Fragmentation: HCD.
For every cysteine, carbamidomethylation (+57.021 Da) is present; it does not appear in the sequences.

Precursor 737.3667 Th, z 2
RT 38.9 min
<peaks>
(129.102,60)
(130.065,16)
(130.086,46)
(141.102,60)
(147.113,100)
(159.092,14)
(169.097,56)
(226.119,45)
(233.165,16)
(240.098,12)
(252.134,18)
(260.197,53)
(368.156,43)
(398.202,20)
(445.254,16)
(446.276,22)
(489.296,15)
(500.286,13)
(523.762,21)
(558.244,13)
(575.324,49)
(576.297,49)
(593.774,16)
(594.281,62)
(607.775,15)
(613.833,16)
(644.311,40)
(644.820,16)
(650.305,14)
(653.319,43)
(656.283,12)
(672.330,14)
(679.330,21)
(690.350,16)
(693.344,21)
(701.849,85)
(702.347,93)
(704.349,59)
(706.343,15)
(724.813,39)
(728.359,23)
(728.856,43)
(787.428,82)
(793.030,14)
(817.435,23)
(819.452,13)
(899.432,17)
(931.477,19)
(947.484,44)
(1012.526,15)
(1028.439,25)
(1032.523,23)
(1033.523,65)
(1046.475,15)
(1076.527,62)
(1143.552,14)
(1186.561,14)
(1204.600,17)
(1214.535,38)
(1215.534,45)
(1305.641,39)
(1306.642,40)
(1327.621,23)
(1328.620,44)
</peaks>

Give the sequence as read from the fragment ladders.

The 2+ precursor ion, m/z 737.3667, has neutral mass 1472.719 Da.

Reading from the C-terminal end, the y series starts at water plus a proton (19.018):
y1 147.113: +128.095 = K
y2 260.197: +113.084 = L/I
y3 446.276: +186.079 = W
y4 575.324: +129.048 = E
y5 690.350: +115.026 = D
y7 947.484: +257.134 = a gap consistent with A + W, or E + K, or R + T
y8 1076.527: +129.043 = E
y9 1204.600: +128.073 = Q
y10 1305.641: +101.041 = T
The gap from the last y ion to the whole peptide (MH+) is 168.09, which corresponds to a gap consistent with A + P

b series read N-terminus first; origin at a proton (1.007):
b2 169.097: +168.090 = a gap consistent with A + P
b4 398.202: +229.105 = a gap consistent with Q + T
b6 656.283: +258.081 = tentatively E + E
b(n) 1028.439: +372.156 = tentatively W + W
b(n) 1214.535: +186.096 = W
b(n) 1327.621: +113.086 = L/I
What remains between the final b ion and the whole peptide (MH+, less water)? 128.09 = K

Across the two ladders, b 656.283 to the complement of y 947.484: 129.03 = E
Across the two ladders, b 656.283 to the complement of y 690.350: 128.10 = K

The steps fix [168.090 Da]TQEEKDEWLK, where a mass stands for residues that they leave open. Leu and Ile weigh the same, so both are written L.

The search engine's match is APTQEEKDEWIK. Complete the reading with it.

AP weighs 168.090, for the gap of 168.090.
The peptide's calculated mass is 1472.715 Da.

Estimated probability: 99%
Assigned peaks:
147.113	y1+
260.197	y2+
446.276	y3+
575.324	y4+
690.350	y5+
947.484	y7+
1076.527	y8+
1204.600	y9+
1305.641	y10+
653.319	y10++
701.849	y11++
169.097	b2+
398.202	b4+
656.283	b6+
1028.439	b9+
1214.535	b10+
607.775	b10++
1327.621	b11+
129.102	y1-H2O+
130.086	y1-NH3+
672.330	y5-H2O+
1186.561	y9-H2O+
594.281	y9-NH3++
644.311	y10-H2O++
693.344	y11-NH3++
252.134	b3-H2O+
141.102	a2+
728.359	precursor-H2O++
728.856	precursor-NH3++
159.092	imm W
702.347	y11++ 13C
1215.534	b10+ 13C
1306.642	y10+ 13C